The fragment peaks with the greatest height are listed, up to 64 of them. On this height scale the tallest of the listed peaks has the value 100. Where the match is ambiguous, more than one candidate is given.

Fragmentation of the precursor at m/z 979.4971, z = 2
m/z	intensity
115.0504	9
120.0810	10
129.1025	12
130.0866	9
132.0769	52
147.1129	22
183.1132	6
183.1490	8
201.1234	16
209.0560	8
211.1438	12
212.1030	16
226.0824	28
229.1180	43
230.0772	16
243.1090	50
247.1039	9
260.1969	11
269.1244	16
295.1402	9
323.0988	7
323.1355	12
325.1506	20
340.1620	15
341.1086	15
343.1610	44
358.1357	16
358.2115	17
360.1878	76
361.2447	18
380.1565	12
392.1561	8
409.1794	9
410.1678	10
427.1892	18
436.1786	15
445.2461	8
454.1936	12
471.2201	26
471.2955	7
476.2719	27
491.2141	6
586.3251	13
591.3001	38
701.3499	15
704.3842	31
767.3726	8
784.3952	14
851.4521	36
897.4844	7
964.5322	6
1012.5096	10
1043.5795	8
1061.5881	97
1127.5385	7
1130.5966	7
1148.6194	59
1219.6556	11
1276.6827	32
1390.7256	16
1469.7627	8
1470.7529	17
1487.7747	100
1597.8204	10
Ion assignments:
147.1129: y1
260.1969: y2
361.2447: y3
476.2719: y4
591.3001: y5
704.3842: y6
851.4521: y7
964.5322: y8
1061.5881: y9
1148.6194: y10
1219.6556: y11
1276.6827: y12
1390.7256: y13
1487.7747: y14
229.1180: b2
343.1610: b3
471.2201: b4
129.1025: y1-H2O
130.0866: y1-NH3
1043.5795: y9-H2O
1469.7627: y14-H2O
1470.7529: y14-NH3
1597.8204: y15-H2O
325.1506: b3-H2O
454.1936: b4-NH3
201.1234: a2
183.1490: int PL-CO
211.1438: int PL
212.1030: int PN
230.0772: int DN
243.1090: int NQ
269.1244: int PNG
340.1620: int NQP
358.1357: int DNQ
358.2115: int PLF
445.2461: int SPLF
471.2955: int PLFI
491.2141: int FIDD
586.3251: int PLFID
701.3499: int PLFIDD
120.0810: F immonium
Peptide: LDNQPNGASPLFIDDTLK - 99%
Modified residues: none; Explained intensity: 73%; Backbone bonds with an ion: 16 of 17; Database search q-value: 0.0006; Measured neutral mass: 1956.980 Da; Order not shown by the fragments: L1-D2

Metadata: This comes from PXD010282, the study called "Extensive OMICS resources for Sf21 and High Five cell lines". Species in the dataset: Spodoptera frugiperda and Trichoplusia ni. Sample details: strain: Sf21; material: cells; extract: tryptic peptides, high pH reversed-phase prefractionated; method: MaxQuant Andromeda peak list, HCD FTMS. Proteins were digested with trypsin. Fragments with a clear isotope pattern were recalculated as singly charged ions.